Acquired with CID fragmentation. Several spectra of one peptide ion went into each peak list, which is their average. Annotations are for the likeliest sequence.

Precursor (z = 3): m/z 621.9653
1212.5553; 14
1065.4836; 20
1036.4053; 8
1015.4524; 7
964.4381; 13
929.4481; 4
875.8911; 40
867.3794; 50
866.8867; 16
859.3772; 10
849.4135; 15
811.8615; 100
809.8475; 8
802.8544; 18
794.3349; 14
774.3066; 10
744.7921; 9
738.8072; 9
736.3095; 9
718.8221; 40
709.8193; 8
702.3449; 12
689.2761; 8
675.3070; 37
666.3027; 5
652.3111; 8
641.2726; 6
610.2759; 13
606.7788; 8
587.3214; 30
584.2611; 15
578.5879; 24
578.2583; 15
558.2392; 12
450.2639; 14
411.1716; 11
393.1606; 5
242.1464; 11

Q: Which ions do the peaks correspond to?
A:
450.2639: y4
587.3214: y5
702.3449: y6
849.4135: y7
964.4381: y8
1065.4836: y9
1212.5553: y10
606.7788: y10 2+
675.3070: y11 2+
718.8221: y12 2+
811.8615: y13 2+
875.8911: y14 2+
584.2611: y14 3+
242.1464: b2
652.3111: b5
1015.4524: b8
736.3095: b12 2+
809.8475: b13 2+
859.3772: b14 2+
666.3027: y11-H2O 2+
709.8193: y12-H2O 2+
802.8544: y13-H2O 2+
866.8867: y14-H2O 2+
867.3794: y14-NH3 2+
393.1606: internal WSH-H2O
411.1716: internal WSH
558.2392: internal WSHF

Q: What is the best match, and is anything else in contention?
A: IQWSHFTDFDHGFVK - 99%